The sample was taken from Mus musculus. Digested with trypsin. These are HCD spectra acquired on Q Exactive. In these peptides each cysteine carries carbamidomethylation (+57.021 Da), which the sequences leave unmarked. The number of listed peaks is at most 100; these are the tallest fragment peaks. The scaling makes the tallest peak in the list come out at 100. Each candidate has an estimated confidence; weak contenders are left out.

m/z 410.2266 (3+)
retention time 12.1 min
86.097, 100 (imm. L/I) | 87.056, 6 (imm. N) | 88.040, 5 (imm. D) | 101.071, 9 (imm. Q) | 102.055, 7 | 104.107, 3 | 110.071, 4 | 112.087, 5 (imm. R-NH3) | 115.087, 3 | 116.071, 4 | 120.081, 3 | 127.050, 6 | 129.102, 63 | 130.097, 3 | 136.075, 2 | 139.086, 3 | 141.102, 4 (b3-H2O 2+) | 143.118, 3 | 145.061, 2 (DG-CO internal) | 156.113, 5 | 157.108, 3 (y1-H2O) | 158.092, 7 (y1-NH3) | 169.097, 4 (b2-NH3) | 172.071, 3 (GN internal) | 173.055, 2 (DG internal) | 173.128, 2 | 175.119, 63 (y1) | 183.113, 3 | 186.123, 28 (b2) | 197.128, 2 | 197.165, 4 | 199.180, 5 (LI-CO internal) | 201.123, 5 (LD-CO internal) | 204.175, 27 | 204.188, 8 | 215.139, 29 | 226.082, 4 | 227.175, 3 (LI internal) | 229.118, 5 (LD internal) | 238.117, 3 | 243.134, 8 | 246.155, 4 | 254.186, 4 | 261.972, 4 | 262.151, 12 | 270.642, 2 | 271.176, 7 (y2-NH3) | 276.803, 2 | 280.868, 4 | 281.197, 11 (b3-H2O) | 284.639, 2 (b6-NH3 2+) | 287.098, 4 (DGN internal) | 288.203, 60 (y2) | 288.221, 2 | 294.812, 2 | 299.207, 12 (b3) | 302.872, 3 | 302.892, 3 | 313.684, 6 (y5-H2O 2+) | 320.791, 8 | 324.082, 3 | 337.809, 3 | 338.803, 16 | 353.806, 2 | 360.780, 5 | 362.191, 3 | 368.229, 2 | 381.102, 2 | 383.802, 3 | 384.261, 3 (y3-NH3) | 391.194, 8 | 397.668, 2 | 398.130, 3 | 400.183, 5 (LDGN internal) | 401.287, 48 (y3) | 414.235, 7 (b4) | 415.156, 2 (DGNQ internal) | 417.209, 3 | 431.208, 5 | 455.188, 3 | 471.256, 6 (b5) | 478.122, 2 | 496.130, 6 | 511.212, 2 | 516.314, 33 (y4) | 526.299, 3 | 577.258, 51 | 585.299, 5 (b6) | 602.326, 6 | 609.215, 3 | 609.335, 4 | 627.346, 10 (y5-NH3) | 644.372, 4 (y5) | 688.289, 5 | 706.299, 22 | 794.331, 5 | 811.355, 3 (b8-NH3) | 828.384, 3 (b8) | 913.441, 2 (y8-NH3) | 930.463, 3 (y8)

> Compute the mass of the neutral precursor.
1227.658 Da, from (m/z − 1.00728) × 3.

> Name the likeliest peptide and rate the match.
1. GKLDGNQDLIR: 99%

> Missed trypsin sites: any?
Yes; the enzyme missed 1, after K2.

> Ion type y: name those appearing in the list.
y1, y2, y3, y4, y5 and y8.

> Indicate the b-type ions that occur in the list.
b2, b3, b4, b5, b6 and b8.

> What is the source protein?
Isocitrate dehydrogenase [NADP], mitochondrial (Idh2, P54071), residues 383 to 393.